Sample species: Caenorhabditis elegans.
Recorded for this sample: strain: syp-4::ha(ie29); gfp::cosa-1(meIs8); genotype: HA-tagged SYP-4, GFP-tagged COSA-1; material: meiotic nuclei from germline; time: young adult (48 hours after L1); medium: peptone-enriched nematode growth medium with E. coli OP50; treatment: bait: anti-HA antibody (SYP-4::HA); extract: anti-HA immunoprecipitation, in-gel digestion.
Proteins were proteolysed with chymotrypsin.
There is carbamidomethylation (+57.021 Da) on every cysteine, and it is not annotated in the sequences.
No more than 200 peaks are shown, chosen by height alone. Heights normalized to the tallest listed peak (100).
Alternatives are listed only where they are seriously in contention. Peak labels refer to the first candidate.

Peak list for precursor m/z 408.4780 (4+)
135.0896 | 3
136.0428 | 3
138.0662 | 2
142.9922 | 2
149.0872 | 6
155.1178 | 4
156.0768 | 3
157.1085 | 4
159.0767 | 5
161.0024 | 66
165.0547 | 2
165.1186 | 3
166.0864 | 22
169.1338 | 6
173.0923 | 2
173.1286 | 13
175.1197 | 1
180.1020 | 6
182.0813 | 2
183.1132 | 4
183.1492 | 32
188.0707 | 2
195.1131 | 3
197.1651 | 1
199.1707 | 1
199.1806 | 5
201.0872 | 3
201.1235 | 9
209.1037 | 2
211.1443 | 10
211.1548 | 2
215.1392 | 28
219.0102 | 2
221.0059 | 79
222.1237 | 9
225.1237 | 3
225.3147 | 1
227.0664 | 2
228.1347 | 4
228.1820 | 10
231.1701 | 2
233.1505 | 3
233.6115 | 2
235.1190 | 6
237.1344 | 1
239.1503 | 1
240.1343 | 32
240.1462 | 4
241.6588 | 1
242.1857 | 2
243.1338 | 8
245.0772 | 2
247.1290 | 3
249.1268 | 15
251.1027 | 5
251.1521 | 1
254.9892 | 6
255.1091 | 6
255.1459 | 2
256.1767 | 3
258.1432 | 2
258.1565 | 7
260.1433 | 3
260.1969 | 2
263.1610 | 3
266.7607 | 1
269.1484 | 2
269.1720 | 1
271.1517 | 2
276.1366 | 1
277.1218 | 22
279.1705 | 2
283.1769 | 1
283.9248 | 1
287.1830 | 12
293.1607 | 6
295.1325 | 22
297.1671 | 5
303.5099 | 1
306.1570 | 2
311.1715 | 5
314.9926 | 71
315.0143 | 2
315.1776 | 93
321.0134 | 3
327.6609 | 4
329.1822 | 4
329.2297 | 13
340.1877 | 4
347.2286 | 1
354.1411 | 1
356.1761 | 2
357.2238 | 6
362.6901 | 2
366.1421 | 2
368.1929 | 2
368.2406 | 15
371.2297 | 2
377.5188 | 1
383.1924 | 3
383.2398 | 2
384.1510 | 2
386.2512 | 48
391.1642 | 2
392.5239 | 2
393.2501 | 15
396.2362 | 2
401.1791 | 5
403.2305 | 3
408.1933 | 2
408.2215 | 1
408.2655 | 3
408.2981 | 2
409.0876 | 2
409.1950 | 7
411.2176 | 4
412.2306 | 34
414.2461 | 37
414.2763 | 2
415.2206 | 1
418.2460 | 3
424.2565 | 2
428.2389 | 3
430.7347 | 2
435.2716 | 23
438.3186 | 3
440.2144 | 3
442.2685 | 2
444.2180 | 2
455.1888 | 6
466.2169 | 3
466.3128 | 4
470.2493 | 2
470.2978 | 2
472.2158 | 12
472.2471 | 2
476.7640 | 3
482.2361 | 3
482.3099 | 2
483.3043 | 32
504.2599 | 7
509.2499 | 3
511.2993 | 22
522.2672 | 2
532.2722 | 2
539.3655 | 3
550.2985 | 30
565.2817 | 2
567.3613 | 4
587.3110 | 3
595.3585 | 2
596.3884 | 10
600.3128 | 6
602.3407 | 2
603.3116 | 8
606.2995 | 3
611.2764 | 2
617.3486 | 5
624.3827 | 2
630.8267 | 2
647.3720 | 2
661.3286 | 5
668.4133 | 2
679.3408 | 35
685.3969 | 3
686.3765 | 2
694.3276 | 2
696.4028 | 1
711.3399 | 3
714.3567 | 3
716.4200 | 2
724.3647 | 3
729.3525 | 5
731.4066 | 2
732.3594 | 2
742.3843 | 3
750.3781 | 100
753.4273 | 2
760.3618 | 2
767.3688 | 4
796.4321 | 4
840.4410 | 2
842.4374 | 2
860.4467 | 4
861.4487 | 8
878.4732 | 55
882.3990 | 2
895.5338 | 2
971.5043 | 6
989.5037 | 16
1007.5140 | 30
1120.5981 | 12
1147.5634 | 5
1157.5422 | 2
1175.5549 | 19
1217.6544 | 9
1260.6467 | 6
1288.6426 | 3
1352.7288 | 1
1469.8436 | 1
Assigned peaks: 750.3781 [y(6)], 315.1776 [b(3)], 878.4732 [y(7)], 386.2512 [a(4)], 414.2461 [b(4)], 679.3408 [y(5)], 483.3043 [a(5)], 550.2985 [y(4)], 1007.5140 [y(8)], 435.2716 [y(3)], 166.0864 [y(1)], 511.2993 [b(5)], 989.5037 [y(8)-H2O], 472.2158 [AEDR internal], 287.1830 [a(3)], 1120.5981 [y(9)], 596.3884 [a(6)], 1217.6544 [y(10)], 861.4487 [y(7)-NH3], 504.2599 [y(8)^2], 149.0872 [b(3)-H2O^2], 357.2238 [TRV internal], 159.0767 [b(2)], 297.1671 [b(3)-H2O], 311.1715 [EKA-H2O internal], 401.1791 [EDR internal], 661.3286 [y(5)-H2O], 340.1877 [PIE internal], 466.3128 [RVPI internal], 329.1822 [EKA internal], 418.2460 [y(3)-NH3], 442.2685 [IEKA internal], 279.1705 [y(2)], 396.2362 [b(4)-H2O], 430.7347 [y(7)-H2O^2], 371.2297 [IEK internal], 624.3827 [b(6)], 753.4273 [b(7)], 1352.7288 [b(12)]
Candidate: GTRVPIEKAEDRIF [firm, 99%]
Theoretical neutral mass: 1629.8839 Da
Matched intensity: 43%
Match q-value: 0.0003
Order taken from the database: G1-T2